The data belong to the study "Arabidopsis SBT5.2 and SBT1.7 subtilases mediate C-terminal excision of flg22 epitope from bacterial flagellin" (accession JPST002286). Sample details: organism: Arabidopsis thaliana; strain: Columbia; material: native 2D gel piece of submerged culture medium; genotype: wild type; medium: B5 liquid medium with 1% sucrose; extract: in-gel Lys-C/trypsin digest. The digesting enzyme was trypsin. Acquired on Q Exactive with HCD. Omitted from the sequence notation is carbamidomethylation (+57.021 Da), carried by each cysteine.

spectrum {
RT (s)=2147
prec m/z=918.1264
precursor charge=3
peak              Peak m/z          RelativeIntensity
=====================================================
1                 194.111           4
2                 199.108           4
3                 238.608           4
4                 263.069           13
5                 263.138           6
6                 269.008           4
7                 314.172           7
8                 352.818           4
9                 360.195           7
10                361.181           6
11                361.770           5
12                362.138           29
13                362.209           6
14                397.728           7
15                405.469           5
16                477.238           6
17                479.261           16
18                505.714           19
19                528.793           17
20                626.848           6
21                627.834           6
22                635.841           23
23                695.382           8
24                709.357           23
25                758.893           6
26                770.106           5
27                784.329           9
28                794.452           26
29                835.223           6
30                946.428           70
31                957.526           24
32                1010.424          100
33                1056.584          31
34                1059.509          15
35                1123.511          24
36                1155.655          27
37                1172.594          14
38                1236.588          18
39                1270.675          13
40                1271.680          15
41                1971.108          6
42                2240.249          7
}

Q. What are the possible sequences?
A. QERPLAVYVVDM[+15.9949]VLLPEEM[+15.9949]FGER (prob. 0.99)

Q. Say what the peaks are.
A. 1010.42 [y(8)+]; 946.43 [y(8)-CH4SO+]; 1056.58 [b(9)+]; 362.14 [int VDM[+15.9949]]; 1155.66 [b(10)+]; 794.45 [b(7)+]; 1123.51 [y(9)+]; 635.84 [b(11)++]; 709.36 [b(12)++]; 505.71 [y(8)++]; 1236.59 [y(10)+]; 528.79 [b(9)++]; 479.26 [b(8)++]; 1059.51 [y(9)-CH4SO+]; 1271.68 [b(11)+ isotope]; 1172.59 [y(10)-CH4SO+]; 263.07 [int DM[+15.9949]]; 1270.68 [b(11)+]; 784.33 [y(6)+]; 695.38 [b(6)+]; 397.73 [b(7)++]; 314.17 [int VVD]; 360.20 [int M[+15.9949]VL]; 362.21 [int VYV]; 758.89 [b(13)++]; 361.18 [y(3)+]; 263.14 [int VY]

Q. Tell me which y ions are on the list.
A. y3, y6, y8, y9 and y10.

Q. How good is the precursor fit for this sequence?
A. We calculate m/z 918.1277, so the error is -1.4 ppm.